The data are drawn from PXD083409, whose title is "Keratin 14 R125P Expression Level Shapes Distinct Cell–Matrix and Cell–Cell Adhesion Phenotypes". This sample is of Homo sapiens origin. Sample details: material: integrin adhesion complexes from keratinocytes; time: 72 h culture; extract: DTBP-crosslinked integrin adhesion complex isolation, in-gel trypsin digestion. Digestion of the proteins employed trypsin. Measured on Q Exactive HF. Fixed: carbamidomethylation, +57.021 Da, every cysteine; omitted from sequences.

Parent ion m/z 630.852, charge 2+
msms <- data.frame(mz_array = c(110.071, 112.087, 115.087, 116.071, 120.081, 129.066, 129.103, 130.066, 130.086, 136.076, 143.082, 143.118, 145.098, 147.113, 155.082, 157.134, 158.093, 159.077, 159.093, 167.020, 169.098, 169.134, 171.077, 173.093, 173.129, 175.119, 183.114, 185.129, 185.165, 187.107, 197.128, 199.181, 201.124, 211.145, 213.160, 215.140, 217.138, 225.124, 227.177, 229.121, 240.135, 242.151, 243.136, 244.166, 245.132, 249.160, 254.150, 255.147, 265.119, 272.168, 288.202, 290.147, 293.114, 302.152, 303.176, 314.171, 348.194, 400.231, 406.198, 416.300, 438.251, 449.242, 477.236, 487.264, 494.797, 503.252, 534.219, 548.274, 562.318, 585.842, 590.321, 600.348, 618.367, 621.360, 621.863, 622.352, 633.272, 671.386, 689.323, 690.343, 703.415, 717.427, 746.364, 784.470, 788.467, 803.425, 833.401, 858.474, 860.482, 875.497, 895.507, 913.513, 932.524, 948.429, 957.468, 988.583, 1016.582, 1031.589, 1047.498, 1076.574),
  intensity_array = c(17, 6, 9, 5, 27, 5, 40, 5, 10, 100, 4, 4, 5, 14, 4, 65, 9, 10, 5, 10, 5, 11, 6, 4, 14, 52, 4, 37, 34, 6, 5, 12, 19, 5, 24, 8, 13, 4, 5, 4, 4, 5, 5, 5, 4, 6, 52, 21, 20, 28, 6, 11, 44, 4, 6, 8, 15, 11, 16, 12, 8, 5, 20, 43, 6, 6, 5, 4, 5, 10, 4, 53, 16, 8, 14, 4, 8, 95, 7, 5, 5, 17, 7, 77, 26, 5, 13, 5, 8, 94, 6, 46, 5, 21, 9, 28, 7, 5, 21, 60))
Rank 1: AIYELAISQPR (confidence 99%)
Explained intensity: 51% | Cleavages seen: 8 of 10 | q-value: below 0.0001 | Source protein: Crooked neck-like protein 1 (CRNKL1, Q9BZJ0) | Taxon: Homo sapiens | Neutral mass: 1259.689 Da | Order not shown by the fragments: A1-I2, Q9-P10
Interpreted peaks: 112.087 [immonium R-NH3], 136.076 [immonium Y], 157.134 [a2], 158.093 [y1-NH3], 173.129 [int. IS-CO], 175.119 [y1], 183.114 [int. IS-H2O], 185.129 [b2], 201.124 [int. IS], 215.140 [int. EL-CO], 225.124 [int. EL-H2O], 243.136 [int. EL], 255.147 [y2-NH3], 265.119 [int. YE-CO], 293.114 [int. YE], 314.171 [int. ELA], 348.194 [b3], 400.231 [y3], 406.198 [int. IYE], 449.242 [a4], 477.236 [b4], 487.264 [y4], 590.321 [b5], 600.348 [y5], 671.386 [y6], 784.470 [y7], 895.507 [y8-H2O], 913.513 [y8], 1076.574 [y9]